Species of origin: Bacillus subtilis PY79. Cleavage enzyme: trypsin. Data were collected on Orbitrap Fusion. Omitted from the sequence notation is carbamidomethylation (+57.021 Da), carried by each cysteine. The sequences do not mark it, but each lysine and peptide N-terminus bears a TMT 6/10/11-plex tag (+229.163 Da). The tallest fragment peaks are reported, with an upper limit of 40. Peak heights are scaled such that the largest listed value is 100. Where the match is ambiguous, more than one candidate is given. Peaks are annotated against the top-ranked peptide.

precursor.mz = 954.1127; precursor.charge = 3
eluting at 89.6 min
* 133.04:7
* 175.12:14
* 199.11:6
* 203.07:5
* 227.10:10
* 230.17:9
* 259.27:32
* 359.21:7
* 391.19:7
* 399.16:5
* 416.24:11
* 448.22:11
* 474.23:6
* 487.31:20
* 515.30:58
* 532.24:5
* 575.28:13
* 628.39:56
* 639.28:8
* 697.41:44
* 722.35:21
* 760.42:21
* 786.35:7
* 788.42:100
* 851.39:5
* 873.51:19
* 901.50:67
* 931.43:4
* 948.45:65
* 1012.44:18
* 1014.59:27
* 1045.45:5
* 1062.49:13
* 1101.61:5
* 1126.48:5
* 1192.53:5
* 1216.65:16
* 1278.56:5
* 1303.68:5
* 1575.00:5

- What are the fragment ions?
  y1 = 175.12; y3 = 391.19; y5 = 639.28; y6 = 786.35; y8 = 1012.44; y9 = 1126.48; b1 = 359.21; b2 = 416.24; b3 = 515.30; b4 = 628.39; b5 = 788.42; b6 = 901.50; b7 = 1014.59; b8 = 1101.61; b9 = 1216.65; b10 = 1303.68; y4-CH4SO = 474.23; y5-CH4SO = 575.28; y6-CH4SO = 722.35; y7-CH4SO = 851.39; y9-CH4SO = 1062.49; y11-CH4SO = 1278.56; a3 = 487.31; a5 = 760.42; a6 = 873.51; precursor-NH3+++ = 948.45; PE-CO internal = 199.11; SD internal = 203.07; PE internal = 227.10; imm. C(cam) = 133.04; whole tag = 230.17

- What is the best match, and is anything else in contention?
  EGVLCLLSDSTNSENPEFTM[Oxidation]SER
Assignment confidence: 0.99
Lower-ranked matches: -

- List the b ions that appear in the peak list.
  b1, b2, b3, b4, b5, b6, b7, b8, b9 and b10.

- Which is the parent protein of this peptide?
  Ribonuclease J1 (rnjA, Q45493), residues 187 to 209.

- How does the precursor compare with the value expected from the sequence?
  Using the theoretical m/z of 954.1108, one obtains an error of +2.0 ppm.